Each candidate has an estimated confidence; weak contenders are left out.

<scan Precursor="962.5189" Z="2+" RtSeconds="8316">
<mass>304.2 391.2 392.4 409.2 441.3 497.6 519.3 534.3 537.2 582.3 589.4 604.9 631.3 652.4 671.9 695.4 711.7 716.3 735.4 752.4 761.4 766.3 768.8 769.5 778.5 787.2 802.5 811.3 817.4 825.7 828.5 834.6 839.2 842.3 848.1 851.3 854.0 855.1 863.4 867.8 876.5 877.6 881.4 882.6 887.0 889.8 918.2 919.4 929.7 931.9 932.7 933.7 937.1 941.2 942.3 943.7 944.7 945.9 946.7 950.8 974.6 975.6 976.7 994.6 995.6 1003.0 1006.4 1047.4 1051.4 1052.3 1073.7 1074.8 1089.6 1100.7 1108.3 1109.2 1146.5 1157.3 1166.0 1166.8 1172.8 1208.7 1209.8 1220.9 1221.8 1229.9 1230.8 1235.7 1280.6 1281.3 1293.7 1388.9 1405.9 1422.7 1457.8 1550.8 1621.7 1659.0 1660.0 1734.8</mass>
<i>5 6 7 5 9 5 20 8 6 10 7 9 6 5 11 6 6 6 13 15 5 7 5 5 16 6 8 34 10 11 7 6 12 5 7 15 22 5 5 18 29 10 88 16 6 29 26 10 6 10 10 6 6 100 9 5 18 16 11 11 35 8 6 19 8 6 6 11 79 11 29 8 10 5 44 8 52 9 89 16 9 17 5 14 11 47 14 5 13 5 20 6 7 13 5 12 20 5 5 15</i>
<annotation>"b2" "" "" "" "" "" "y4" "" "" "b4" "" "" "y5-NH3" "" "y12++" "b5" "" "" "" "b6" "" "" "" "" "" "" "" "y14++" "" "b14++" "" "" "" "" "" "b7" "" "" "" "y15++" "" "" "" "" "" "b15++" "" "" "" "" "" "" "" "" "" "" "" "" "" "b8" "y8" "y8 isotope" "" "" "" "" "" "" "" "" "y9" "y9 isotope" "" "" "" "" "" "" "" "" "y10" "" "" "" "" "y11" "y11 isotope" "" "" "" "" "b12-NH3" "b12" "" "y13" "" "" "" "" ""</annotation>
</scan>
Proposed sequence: [+43.0058]-FLYDIGVVPTKEPFQK [leaning, 75%] / something else [doubtful, 25%]

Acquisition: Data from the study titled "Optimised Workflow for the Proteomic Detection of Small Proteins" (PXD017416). The sample is from Bacillus subtilis subsp. subtilis str. 168. The sample: strain: 168 trp+; material: cells; extract: Lys-C digest; method: LTQ Orbitrap Elite, CID. Fragmentation = CID. Fragments were measured at unit resolution, so match them within 0.5 m/z.